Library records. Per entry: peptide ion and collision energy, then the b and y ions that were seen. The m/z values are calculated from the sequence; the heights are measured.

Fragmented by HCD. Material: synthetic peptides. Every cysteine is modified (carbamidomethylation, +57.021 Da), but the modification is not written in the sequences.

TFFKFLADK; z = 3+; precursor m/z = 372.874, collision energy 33
```
147.113 65.6 y1
167.092 0.6 y3(2+)
249.123 16.5 b2
262.140 79.2 y2
333.177 100.0 y3
361.216 10.6 y6(2+)
396.192 1.0 b3
428.242 2.3 b7(2+)
434.750 8.8 y7(2+)
446.261 57.1 y4
593.329 99.8 y5
671.355 3.4 b5
721.424 36.3 y6
868.493 7.1 y7
```

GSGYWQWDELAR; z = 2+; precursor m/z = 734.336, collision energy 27
```
145.061 2.7 b2
175.119 10.1 y1
202.082 3.8 b3
246.156 12.4 y2
359.240 10.7 y3
365.146 17.9 b4
459.227 1.4 y7(2+)
488.283 15.3 y4
551.225 22.3 b5
552.267 14.9 y8(2+)
603.310 40.0 y5
633.799 3.3 y9(2+)
679.283 8.8 b6
705.826 1.5 y11(2+)
789.389 100.0 y6
865.363 3.6 b7
917.448 86.3 y7
980.390 1.2 b8
1103.527 76.7 y8
1109.432 1.3 b9
1222.516 1.1 b10
1266.590 2.8 y9
1323.612 4.0 y10
```

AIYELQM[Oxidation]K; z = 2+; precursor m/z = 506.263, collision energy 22
```
147.113 2.0 y1
185.128 31.5 b2
294.148 4.0 y2
348.192 6.6 b3
414.202 59.1 y6(2+)
422.207 6.3 y3
470.744 5.2 y7(2+)
477.234 5.1 b4
535.291 15.6 y4
590.318 1.7 b5
664.333 22.0 y5
718.377 0.6 b6
827.397 100.0 y6
865.412 1.8 b7
940.481 0.5 y7
```

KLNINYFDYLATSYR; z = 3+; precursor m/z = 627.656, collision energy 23
```
175.119 1.5 y1
242.186 0.9 b2
263.635 1.2 y4(2+)
299.153 2.4 y5(2+)
338.182 5.1 y2
355.695 3.3 y6(2+)
356.229 0.8 b3
373.713 1.4 b6(2+)
425.214 13.1 y3
437.227 3.8 y7(2+)
447.248 1.1 b7(2+)
469.313 5.2 b4
504.761 9.1 b8(2+)
526.262 49.0 y4
583.356 4.5 b5
586.293 15.3 b9(2+)
597.299 100.0 y5
642.835 10.7 b10(2+)
678.353 4.0 b11(2+)
710.383 25.1 y6
728.877 1.8 b12(2+)
746.420 15.1 b6
772.393 0.5 b13(2+)
873.446 6.6 y7
893.488 4.2 b7
988.473 9.5 y8
1008.515 33.1 b8
1135.542 1.1 y9
1171.578 37.8 b9
1284.662 2.6 b10
1355.699 0.6 b11
```

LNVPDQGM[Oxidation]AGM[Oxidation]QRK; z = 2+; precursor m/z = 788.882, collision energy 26
```
228.134 40.5 b2
303.214 0.9 y2
327.203 13.4 b3
431.272 0.9 y3
519.745 7.5 y9(2+)
539.282 3.1 b5
578.308 0.8 y4
625.784 100.0 y11(2+)
635.329 2.4 y5
667.341 1.4 b6
675.319 21.2 y12(2+)
706.366 2.9 y6
715.829 2.0 b13(2+)
732.340 5.7 y13(2+)
853.402 1.1 y7
910.423 5.9 y8
1038.482 8.4 y9
1153.509 1.8 y10
1250.562 25.8 y11
1349.630 0.7 y12
```

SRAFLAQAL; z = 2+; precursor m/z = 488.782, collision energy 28
```
132.102 33.2 y1
203.139 43.7 y2
244.140 1.6 b2
288.169 2.6 b5(2+)
315.178 2.2 b3
323.687 26.9 b6(2+)
331.198 2.9 y3
387.716 16.7 b7(2+)
402.235 1.1 y4
423.235 11.5 b8(2+)
462.246 8.4 b4
575.330 39.6 b5
646.367 66.8 b6
774.426 100.0 b7
845.463 32.9 b8
```

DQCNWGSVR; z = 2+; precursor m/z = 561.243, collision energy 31
```
175.119 15.0 y1
244.093 38.6 b2
274.187 6.5 y2
361.219 12.7 y3
404.123 8.4 b3
418.241 64.8 y4
439.701 5.1 y7(2+)
518.166 2.0 b4
604.320 38.6 y5
704.246 1.9 b5
718.363 47.4 y6
878.394 100.0 y7
```